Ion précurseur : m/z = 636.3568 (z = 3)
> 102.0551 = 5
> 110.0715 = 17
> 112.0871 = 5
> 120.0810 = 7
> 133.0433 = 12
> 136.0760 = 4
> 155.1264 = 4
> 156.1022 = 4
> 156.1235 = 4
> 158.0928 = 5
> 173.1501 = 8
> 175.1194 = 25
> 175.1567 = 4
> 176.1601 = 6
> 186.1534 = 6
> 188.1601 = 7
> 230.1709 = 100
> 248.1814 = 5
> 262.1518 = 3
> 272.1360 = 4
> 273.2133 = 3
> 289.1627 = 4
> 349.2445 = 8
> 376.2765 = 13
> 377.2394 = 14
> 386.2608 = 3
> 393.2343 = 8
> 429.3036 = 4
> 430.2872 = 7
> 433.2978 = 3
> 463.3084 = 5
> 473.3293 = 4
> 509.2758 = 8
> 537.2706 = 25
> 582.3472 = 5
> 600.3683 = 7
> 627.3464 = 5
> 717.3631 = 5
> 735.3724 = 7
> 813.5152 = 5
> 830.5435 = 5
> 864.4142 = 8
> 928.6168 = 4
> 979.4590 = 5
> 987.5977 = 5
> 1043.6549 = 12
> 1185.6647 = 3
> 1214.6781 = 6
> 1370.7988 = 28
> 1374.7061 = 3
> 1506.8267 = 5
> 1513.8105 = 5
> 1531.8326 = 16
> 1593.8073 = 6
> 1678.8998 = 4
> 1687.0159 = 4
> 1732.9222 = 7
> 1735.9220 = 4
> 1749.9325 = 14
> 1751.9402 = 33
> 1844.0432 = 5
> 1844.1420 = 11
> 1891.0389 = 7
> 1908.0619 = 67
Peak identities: 102.0551 -> immonium E, 112.0871 -> immonium R-NH3, 120.0810 -> immonium F, 133.0433 -> immonium C(cam), 158.0928 -> y1-NH3, 175.1194 -> y1, 230.1709 -> tag ion, 272.1360 -> y2-NH3, 289.1627 -> y2, 349.2445 -> a1, 377.2394 -> b1, 509.2758 -> a2, 537.2706 -> b2, 717.3631 -> b4-H2O, 735.3724 -> b4, 813.5152 -> y5-NH3, 830.5435 -> y5, 864.4142 -> b5, 1043.6549 -> y7, 1370.7988 -> y10, 1513.8105 -> y11-NH3
Hits:
  (tmt)-FC(cam)PTENVAK(tmt)INR, 0.99
Formula: C78[13C]8H141N21[15N]2O23S
Calculated mass: 1906.0500 Da
Error: -0.8 ppm
Bonds covered: 7 of 11
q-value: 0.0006
Source protein: Mitochondrial-processing peptidase subunit alpha (PMPCA, Q10713)
Organism: Homo sapiens
Neutral mass: 1906.049 Da
Order not shown by the fragments: P3-T4, N6-V7, A8-I10

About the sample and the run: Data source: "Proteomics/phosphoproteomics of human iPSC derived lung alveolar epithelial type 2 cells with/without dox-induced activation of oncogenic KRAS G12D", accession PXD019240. Species: Homo sapiens. Experimental condition: strain: iPSC line with NKX2-1 GFP and SFTPC tdTomato reporters; material: iPSC-derived alveolar epithelial type 2 cells; genotype: doxycycline-inducible KRAS G12D in AAVS1; extract: whole proteome; tmt mix: doxycycline vs vehicle. Proteins were digested with trypsin. Instrument: Q Exactive HF-X. Fragments with a clear isotope pattern were recalculated as singly charged ions.